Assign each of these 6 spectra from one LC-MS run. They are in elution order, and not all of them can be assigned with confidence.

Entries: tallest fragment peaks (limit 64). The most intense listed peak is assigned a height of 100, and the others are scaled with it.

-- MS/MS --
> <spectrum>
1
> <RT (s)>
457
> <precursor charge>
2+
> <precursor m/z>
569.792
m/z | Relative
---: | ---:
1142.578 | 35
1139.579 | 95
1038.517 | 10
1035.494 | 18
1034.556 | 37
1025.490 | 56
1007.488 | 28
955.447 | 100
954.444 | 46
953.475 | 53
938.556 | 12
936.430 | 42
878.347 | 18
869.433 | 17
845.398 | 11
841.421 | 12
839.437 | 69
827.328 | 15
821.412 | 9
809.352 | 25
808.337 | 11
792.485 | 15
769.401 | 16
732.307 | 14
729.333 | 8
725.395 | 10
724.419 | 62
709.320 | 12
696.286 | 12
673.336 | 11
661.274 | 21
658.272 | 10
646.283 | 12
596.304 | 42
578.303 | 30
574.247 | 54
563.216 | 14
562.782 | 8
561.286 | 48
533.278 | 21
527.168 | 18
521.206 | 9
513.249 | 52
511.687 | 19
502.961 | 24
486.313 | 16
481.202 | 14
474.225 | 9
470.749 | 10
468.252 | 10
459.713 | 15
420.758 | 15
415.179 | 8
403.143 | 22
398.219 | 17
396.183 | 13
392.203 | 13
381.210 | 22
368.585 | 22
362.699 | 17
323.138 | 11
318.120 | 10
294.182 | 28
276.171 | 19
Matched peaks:
294.182: y2
381.210: y3
468.252: y4
596.304: y5
362.699: y6^2
839.437: y7
954.444: y8
1025.490: y9
513.249: y9^2
415.179: b4
845.398: b8
276.171: y2-18
578.303: y5-18
821.412: y7-18
936.430: y8-18
1007.488: y9-18
561.286: precursor-17^2
Peptide: IADN[+0.9840]KQSSFK (firm, 99%)

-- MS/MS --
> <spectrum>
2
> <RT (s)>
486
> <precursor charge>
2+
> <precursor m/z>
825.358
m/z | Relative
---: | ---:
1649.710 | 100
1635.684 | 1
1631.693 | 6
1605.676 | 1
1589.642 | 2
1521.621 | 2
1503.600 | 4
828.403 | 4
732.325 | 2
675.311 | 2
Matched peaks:
732.325: y12^2
1503.600: b13
1649.710: precursor
Peptide: ADDKETC[+57.0215]FAEEGKK with a sodium ion in place of a proton (+21.982 Da) (unlocalised) (tentative, 40%); alternatively anything else (tentative, 60%)

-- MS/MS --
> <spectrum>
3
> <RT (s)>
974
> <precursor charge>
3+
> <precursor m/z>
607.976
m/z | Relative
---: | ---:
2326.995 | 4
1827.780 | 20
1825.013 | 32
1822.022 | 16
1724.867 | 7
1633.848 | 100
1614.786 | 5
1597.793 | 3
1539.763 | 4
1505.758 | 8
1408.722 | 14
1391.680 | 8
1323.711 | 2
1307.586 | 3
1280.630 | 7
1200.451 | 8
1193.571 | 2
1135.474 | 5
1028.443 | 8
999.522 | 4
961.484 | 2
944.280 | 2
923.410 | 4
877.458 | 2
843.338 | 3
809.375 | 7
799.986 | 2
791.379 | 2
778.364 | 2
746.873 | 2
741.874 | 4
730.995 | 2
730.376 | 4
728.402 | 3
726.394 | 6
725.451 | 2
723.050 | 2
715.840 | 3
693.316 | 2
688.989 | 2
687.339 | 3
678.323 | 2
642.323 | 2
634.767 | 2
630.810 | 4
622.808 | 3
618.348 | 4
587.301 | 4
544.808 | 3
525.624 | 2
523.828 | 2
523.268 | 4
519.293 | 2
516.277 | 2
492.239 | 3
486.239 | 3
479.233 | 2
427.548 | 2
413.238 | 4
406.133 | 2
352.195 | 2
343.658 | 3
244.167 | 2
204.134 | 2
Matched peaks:
244.167: y2
726.394: y6
413.238: y7^2
1280.630: y12
1408.722: y13
1633.848: y16
1391.680: y13-17
Peptide: STPGAKGEGPDVHMTLPK (speculative, 30%); alternatively anything else (fair, 70%)

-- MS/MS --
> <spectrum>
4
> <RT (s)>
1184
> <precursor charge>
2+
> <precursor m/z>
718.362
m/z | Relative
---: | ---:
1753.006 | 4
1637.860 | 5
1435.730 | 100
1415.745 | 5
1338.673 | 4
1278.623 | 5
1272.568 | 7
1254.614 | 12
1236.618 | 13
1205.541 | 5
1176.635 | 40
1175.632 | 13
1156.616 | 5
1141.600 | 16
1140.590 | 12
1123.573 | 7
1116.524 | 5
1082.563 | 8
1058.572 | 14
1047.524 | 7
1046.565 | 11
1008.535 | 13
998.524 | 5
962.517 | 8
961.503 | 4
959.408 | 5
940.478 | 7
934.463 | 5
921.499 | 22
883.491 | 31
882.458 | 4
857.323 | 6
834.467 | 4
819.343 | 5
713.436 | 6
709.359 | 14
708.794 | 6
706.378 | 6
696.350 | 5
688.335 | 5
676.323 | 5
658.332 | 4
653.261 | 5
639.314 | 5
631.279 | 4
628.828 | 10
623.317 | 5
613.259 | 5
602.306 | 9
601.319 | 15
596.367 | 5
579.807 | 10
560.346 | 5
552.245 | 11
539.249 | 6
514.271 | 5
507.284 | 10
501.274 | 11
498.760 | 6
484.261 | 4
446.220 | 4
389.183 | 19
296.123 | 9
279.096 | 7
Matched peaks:
296.123: y2
706.378: y6
834.467: y7
921.499: y8
1008.535: y9
1176.635: y11
940.478: b10
1140.590: b12
1254.614: b13
279.096: y2-17
579.807: y11-18^2
623.317: y12-18^2
1123.573: b12-17
1236.618: b13-18
709.359: precursor-18^2
1141.600: b12 M+1
Peptide: GDSPASSKPISINY (good, 90%)

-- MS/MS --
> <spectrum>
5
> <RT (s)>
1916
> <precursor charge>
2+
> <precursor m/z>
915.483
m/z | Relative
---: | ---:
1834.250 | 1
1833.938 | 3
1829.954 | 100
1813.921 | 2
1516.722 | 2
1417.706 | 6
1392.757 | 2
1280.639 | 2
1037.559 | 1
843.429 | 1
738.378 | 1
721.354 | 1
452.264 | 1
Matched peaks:
738.378: y6
1037.559: y8
1280.639: y10
1417.706: y11
721.354: y6-17
1829.954: precursor
Peptide: LTVVHQDWLNGKEYK (good, 90%)

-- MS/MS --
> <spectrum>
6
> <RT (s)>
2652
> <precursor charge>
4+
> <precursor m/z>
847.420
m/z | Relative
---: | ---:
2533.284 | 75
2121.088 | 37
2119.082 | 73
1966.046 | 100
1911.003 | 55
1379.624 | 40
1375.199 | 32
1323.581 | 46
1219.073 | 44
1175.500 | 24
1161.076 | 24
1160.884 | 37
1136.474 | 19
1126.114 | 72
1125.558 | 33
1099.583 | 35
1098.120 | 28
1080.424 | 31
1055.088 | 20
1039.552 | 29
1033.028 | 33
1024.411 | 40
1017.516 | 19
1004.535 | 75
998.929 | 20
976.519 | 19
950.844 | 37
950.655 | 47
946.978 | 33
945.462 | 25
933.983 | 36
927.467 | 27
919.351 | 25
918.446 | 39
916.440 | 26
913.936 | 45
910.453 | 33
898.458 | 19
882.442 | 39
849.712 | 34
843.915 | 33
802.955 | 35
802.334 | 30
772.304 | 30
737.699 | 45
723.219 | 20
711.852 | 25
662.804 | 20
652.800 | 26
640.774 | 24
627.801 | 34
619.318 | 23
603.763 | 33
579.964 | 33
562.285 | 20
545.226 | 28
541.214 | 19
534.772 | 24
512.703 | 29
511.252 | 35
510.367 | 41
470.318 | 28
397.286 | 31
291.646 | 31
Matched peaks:
534.772: y9^2
898.458: y15^2
1004.535: y17^2
802.334: b6
1080.424: b8
640.774: b10^2
1175.500: b9-18
Peptide: RMPC[+57.0215]AE[+57.0215]DYLSVVLNQLC[+57.0215]VLHEKTPVSDR (speculative, 25%); alternatively [+57.0215]-RMPC[+57.0215]AEDYLSVVLNQLC[+57.0215]VLHEKTPVSDR (speculative, 10%); alternatively anything else (fair, 65%)

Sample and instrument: The biological material was derived from Homo sapiens. Protease: trypsin. Acquisition instrument: maXis.